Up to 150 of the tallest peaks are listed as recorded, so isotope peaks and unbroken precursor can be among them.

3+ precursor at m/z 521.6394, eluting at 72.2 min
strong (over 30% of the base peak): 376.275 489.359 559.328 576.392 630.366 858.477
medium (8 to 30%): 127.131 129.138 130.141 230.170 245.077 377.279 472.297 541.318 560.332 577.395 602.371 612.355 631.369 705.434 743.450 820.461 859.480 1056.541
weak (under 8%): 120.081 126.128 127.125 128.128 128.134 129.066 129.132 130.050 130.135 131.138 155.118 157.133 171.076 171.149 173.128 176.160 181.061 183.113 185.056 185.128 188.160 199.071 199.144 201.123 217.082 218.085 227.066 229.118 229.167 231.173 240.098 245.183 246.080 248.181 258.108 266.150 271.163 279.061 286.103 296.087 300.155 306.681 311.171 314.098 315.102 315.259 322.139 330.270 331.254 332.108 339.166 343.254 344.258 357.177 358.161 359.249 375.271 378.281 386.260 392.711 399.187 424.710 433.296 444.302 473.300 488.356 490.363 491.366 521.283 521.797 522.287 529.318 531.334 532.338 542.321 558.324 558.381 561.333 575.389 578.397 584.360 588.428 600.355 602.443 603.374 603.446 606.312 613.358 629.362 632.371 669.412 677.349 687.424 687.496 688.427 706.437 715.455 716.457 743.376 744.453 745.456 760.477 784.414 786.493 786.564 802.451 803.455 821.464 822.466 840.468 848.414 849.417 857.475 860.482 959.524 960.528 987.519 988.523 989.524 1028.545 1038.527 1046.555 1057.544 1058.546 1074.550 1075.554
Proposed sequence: (+229.16)-LESAIDESIK(+229.16)
Certainty: 0.99
Formula: C63[13C]8H121N13[15N]2O23
Theoretical neutral mass: 1561.8969 Da
Error: -0.3 ppm
Cleavages seen: 9 of 9
Organism: Drosophila melanogaster
Neutral mass: 1561.896 Da
Fragment assignments: 376.275 y1 | 489.359 y2 | 245.183 y2++ | 576.392 y3 | 705.434 y4 | 820.461 y5 | 343.254 b1 | 472.297 b2 | 559.328 b3 | 630.366 b4 | 743.450 b5 | 858.477 b6 | 987.519 b7 | 1074.550 b8 | 359.249 y1-NH3 | 558.381 y3-H2O | 687.424 y4-H2O | 802.451 y5-H2O | 541.318 b3-H2O | 612.355 b4-H2O | 840.468 b6-H2O | 1056.541 b8-H2O | 315.259 a1 | 444.302 a2 | 531.334 a3 | 602.371 a4 | 715.455 a5 | 959.524 a7 | 1046.555 a8 | 157.133 internal-AI-CO | 173.128 internal-SI-CO | 183.113 internal-SI-H2O | 185.128 internal-AI | 199.071 internal-ES-H2O | 201.123 internal-SI | 217.082 internal-ES | 227.066 internal-DE-H2O | 229.118 internal-ID | 245.077 internal-DE | 300.155 internal-AID | 314.098 internal-DES-H2O | 332.108 internal-DES | 358.161 internal-IDE | 230.170 intact tag | 126.128 reporter ion | 127.125 reporter ion | 127.131 reporter ion | 128.128 reporter ion | 128.134 reporter ion | 129.132 reporter ion | 129.138 reporter ion | 130.135 reporter ion | 130.141 reporter ion | 131.138 reporter ion | 218.085 internal-ES 13C | 231.173 intact tag 13C | 246.080 internal-DE 13C | 315.102 internal-DES-H2O 13C | 344.258 b1 13C | 377.279 y1 13C | 378.281 y1 13C2 | 473.300 b2 13C | 490.363 y2 13C | 491.366 y2 13C2 | 532.338 a3 13C | 542.321 b3-H2O 13C | 560.332 b3 13C | 561.333 b3 13C2 | 577.395 y3 13C | 578.397 y3 13C2 | 603.374 a4 13C | 613.358 b4-H2O 13C | 631.369 b4 13C | 632.371 b4 13C2 | 688.427 y4-H2O 13C | 706.437 y4 13C | 716.457 a5 13C | 744.453 b5 13C | 745.456 b5 13C2 | 803.455 y5-H2O 13C | 821.464 y5 13C | 822.466 y5 13C2 | 859.480 b6 13C | 860.482 b6 13C2 | 960.528 a7 13C | 988.523 b7 13C | 989.524 b7 13C2 | 1057.544 b8-H2O 13C | 1058.546 b8-H2O 13C2 | 1075.554 b8 13C

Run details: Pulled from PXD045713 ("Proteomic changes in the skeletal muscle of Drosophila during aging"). The sample under study is from Drosophila melanogaster. Conditions of this sample: run type: fraction series; strain: w1118; material: thorax (skeletal muscle), male; mixed conditions: age 1 week and 8 weeks; fraction: 10. The protease used was trypsin. Instrument used: Orbitrap Fusion. Fragmentation used: HCD.